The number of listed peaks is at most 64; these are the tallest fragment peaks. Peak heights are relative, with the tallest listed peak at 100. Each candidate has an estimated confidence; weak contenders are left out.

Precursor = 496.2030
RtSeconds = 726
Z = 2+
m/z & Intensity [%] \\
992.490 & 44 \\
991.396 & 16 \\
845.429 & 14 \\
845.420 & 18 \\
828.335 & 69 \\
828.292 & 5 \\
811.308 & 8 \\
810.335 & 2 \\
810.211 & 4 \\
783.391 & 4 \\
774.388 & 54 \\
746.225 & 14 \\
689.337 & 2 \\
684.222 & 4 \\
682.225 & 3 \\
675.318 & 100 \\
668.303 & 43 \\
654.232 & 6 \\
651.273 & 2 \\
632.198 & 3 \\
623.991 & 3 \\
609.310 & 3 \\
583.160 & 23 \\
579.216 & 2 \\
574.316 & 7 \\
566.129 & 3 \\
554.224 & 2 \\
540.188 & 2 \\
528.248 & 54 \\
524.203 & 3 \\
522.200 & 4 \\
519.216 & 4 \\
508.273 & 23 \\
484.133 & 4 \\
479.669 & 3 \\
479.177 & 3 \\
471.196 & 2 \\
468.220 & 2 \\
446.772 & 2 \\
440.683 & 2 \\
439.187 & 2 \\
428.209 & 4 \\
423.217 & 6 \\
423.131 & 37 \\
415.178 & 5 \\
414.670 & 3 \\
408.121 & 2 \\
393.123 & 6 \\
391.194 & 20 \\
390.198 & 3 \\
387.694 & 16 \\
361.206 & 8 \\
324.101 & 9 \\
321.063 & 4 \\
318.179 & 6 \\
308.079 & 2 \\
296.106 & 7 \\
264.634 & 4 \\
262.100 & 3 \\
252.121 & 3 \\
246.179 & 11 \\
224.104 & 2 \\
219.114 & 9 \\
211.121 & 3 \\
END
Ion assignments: 246.179 is y2 | 296.106 is a2 | 324.101 is b2 | 361.206 is y3 | 414.670 is y6++ | 423.131 is int. C(+57.02)FD | 484.133 is b3 | 508.273 is y4 | 522.200 is int. C(+57.02)FDV | 583.160 is int. C(+57.02)C(+57.02)FD | 651.273 is y5-NH3 | 668.303 is y5 | 746.225 is b5 | 811.308 is y6-NH3 | 828.335 is y6 | 991.396 is prec
What it could be:
* YC(+57.02)C(+57.02)FDVK [99%]
Theoretical neutral mass: 990.3939 Da | Mass error: -2.5 ppm | Explained intensity: 38% | Backbone bonds with an ion: 5 of 6 | Observed mass: 990.391 Da | Residues whose order the peaks leave open: V6-K7

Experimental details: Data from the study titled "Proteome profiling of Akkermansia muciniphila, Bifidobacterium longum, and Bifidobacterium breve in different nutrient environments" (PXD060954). Sample: Akkermansia muciniphila ATCC BAA-835. The study asks how glycans shape growth and protein expression of Akkermansia muciniphila, Bifidobacterium breve and Bifidobacterium longum in monoculture and pairwise co-culture. Cultures were grown anaerobically for 24 h in BHI base medium alone or with glucose + N-acetylglucosamine, mucin or arabinoxylan, with three biological replicates each, and analysed by label-free proteomics. Sample conditions: strain: ATCC BAA-835; treatment: monoculture; medium: BHI base medium; material: cell pellet; time: 24 h. Digestion protease: trypsin. What were the spectra measured on? timsTOF Pro.